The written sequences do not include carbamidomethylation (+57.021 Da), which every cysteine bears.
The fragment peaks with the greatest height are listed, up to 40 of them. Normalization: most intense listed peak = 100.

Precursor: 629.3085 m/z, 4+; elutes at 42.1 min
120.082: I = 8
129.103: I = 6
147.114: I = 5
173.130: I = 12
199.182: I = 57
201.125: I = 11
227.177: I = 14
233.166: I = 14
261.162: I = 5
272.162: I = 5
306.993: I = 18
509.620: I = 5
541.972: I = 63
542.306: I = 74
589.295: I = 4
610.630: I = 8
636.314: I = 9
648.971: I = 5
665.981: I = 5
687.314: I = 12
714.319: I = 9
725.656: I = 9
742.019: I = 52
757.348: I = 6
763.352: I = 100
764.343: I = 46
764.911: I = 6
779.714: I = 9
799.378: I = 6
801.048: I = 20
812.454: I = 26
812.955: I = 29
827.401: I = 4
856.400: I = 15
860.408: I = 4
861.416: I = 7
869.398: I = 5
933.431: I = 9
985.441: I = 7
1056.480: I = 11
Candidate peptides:
* LILDDDDRERPWEPAAAQM[Oxidation]EK (confidence 90%)
Modifications: oxidation on M19 | Molecular formula: C107H168N30O38S | Precursor mass error: +7.6 ppm | Intensity explained: 35% | Backbone bonds with an ion: 8 of 20 | Stretches of unproven order: D7-E13, P14-E20
Fragment matches:
- y1-H2O, 129.103
- y1, 147.114
- a2, 199.182
- b2, 227.177
- y15+++, 610.630
- y16+++, 648.971
- y17+++, 687.314
- y18+++, 725.656
- y19+++, 763.352
- y20+++, 801.048
- b13++, 827.401
- y8, 861.416

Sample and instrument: Sample: Homo sapiens. The peptide ions were fragmented by HCD.